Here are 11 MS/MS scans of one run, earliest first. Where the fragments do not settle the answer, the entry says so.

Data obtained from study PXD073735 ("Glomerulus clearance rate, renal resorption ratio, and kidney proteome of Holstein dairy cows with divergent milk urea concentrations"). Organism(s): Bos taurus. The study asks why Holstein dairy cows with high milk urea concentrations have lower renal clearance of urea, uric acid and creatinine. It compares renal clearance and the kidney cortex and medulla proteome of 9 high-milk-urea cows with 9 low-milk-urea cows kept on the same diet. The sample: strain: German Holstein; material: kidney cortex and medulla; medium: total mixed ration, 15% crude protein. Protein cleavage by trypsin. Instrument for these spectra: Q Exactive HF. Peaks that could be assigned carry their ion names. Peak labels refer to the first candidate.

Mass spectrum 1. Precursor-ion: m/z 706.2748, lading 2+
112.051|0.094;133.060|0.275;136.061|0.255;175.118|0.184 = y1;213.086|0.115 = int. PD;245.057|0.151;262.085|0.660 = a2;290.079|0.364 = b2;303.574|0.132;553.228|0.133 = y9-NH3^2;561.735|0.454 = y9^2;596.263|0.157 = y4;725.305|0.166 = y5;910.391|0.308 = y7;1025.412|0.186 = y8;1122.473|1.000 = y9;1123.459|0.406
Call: DC(pam)PDNAEEYER (0.99)
Mods: propionamide on C2
Share of listed intensity explained: 74%
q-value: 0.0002

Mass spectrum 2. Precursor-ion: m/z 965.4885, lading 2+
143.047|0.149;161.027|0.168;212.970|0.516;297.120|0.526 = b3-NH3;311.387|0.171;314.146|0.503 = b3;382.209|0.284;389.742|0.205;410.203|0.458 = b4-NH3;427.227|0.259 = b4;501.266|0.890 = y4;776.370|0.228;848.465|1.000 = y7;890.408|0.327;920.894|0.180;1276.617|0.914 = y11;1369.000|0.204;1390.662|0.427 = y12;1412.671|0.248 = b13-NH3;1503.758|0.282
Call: QGQIINPSEDPHLPQEK (0.90)
Mods: none
Share of listed intensity explained: 66%
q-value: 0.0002

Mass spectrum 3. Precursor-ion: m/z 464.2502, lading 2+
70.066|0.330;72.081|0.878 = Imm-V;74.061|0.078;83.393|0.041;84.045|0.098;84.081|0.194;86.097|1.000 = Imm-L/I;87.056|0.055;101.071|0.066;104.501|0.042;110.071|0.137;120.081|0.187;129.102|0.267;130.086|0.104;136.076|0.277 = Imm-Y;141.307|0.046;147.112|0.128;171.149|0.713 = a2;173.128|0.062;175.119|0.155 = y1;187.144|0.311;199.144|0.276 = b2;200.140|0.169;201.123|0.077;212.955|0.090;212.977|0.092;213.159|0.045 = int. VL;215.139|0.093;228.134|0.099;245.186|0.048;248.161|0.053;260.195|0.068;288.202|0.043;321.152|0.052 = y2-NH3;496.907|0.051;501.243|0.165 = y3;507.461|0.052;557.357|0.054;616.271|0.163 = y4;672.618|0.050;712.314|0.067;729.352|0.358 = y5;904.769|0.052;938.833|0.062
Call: VVLDYYR (0.90)
Mods: none
Share of listed intensity explained: 55%
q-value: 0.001

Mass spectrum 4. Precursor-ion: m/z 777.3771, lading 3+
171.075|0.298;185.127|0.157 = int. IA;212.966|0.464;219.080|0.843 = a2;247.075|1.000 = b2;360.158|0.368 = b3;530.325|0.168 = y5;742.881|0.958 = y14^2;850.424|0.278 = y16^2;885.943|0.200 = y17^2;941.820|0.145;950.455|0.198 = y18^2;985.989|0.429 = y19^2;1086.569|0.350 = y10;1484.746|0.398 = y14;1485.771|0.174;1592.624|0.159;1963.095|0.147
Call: DMIAEASQPATEPSKEDAALQK (0.90)
Mods: none
Share of listed intensity explained: 79%
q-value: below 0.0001

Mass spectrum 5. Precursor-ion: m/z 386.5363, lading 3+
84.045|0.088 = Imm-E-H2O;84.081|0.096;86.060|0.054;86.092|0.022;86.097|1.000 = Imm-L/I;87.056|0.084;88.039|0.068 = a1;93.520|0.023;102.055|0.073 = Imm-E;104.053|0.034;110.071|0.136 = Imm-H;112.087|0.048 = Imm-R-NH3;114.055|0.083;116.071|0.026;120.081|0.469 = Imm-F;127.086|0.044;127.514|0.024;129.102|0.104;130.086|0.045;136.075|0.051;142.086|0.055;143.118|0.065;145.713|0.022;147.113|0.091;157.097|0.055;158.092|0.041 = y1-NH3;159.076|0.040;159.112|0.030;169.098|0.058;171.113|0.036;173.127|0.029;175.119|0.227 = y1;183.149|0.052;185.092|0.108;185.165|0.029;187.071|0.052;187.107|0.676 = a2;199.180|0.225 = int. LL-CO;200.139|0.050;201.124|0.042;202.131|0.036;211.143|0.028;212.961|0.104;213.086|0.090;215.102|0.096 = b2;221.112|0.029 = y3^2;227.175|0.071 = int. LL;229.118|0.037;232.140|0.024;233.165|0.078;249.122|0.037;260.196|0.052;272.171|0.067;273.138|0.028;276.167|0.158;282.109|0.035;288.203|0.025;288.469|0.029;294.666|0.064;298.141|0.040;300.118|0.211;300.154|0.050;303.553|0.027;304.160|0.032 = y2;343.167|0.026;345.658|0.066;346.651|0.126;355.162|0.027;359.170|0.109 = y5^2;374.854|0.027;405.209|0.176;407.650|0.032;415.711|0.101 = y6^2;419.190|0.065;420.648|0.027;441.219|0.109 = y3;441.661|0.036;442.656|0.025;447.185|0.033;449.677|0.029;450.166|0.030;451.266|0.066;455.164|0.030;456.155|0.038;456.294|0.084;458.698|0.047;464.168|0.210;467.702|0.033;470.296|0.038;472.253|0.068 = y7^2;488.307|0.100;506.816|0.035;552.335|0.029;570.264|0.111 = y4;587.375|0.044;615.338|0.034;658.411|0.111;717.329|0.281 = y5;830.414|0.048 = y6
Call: DVLLFEHER (0.99)
Mods: none
Share of listed intensity explained: 49%
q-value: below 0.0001

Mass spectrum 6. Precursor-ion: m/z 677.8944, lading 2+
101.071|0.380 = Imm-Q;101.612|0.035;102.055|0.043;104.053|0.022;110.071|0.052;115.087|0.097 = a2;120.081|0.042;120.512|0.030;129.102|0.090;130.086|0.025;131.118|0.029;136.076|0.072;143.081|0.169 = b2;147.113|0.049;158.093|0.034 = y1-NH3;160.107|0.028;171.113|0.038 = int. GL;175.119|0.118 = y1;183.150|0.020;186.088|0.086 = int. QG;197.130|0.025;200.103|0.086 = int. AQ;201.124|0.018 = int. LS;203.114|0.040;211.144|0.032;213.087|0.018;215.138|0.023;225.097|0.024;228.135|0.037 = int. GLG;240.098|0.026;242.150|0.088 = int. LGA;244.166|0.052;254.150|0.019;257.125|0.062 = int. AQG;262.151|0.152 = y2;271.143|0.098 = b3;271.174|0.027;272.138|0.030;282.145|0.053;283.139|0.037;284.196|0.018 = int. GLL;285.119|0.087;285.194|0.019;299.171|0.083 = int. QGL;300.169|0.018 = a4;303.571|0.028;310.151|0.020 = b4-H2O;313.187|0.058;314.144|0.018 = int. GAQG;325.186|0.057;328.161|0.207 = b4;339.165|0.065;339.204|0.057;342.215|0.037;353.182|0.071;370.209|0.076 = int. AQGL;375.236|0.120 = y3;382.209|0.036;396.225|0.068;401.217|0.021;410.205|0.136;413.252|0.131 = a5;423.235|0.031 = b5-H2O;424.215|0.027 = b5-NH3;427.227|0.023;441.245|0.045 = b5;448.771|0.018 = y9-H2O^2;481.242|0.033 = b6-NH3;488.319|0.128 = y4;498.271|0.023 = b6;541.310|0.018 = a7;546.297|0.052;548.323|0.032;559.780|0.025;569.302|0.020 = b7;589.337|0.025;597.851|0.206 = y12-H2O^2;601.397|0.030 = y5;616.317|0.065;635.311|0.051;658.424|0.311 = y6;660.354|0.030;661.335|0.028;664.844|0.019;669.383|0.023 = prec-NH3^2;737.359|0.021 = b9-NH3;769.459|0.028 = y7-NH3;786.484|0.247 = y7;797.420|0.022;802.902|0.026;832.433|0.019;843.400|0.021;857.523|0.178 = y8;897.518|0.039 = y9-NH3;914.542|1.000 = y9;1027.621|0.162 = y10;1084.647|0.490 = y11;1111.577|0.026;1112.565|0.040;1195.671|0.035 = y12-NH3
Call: AAQGLGAQGLLLSR (0.99)
Mods: none
Share of listed intensity explained: 71%
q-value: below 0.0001

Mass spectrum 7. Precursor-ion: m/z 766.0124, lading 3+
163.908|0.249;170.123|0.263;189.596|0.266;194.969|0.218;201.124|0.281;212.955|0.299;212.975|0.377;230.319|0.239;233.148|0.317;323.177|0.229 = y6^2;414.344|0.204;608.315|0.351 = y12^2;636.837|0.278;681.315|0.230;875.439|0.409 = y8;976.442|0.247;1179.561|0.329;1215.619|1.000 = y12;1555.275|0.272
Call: (ac)-MMC(pam)GGTSATQPATAETQAIADK (0.60)

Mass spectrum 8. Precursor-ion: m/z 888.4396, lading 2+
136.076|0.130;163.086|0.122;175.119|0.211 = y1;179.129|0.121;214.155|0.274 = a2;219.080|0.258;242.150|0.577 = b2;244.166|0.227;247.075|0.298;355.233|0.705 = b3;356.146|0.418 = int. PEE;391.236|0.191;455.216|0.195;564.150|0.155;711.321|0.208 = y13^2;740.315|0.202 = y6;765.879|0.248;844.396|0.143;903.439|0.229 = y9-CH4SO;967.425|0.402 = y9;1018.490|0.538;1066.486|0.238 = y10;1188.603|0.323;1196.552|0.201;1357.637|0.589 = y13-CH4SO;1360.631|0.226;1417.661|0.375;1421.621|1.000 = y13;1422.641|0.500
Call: QLLPEEVGAVGM(ox)ETMR (0.55); alternatively QLLPEEVGAVGMETM(ox)R (0.35)
The doubt is over which residue is modified.

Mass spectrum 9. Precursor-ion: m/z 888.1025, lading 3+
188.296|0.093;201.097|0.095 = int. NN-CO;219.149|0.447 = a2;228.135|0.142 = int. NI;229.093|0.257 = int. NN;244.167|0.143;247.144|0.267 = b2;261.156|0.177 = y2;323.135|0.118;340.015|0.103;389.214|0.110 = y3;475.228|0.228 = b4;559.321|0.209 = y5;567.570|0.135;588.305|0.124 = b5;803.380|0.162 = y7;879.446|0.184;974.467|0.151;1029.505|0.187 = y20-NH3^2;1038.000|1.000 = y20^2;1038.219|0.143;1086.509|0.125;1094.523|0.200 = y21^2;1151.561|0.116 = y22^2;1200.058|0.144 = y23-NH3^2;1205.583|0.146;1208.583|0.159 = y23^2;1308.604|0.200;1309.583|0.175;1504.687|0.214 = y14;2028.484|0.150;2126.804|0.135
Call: VFNNIGADLLTGGESENKEDGLQNK (0.90)
Mods: none
Share of listed intensity explained: 68%
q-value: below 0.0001

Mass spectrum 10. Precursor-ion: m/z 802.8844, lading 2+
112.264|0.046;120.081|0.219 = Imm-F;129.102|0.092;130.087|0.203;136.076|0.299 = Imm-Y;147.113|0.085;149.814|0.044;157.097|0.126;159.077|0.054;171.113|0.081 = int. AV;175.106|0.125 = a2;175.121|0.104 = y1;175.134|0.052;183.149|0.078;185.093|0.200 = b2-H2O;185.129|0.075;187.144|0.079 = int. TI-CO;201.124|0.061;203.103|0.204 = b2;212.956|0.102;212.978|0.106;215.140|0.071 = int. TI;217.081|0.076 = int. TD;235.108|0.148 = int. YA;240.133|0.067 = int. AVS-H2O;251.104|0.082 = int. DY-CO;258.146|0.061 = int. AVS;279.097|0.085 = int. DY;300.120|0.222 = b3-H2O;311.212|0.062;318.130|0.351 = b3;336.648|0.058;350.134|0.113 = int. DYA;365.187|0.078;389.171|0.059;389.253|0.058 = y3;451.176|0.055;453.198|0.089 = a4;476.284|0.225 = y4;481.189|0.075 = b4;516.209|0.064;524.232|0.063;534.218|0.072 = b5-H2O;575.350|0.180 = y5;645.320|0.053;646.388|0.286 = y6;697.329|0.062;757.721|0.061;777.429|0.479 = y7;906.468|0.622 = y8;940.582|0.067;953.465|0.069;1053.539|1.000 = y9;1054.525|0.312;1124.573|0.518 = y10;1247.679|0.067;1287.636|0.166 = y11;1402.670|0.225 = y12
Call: TTDYAFEMAVSTIR (0.99)
Mods: none
Share of listed intensity explained: 74%
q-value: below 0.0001

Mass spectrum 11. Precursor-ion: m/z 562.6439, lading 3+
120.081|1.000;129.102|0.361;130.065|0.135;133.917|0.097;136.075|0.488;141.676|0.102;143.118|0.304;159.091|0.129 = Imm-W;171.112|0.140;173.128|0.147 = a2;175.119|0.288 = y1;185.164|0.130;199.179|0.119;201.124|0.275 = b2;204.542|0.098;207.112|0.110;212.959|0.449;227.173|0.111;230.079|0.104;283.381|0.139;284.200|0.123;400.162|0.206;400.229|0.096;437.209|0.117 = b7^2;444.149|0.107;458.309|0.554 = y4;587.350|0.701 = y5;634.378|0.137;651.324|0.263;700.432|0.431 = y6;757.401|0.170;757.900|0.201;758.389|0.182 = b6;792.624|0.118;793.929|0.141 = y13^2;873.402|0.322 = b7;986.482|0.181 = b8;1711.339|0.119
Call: VTKDQWDIIEGLIR (0.99)
Mods: none
Share of listed intensity explained: 39%
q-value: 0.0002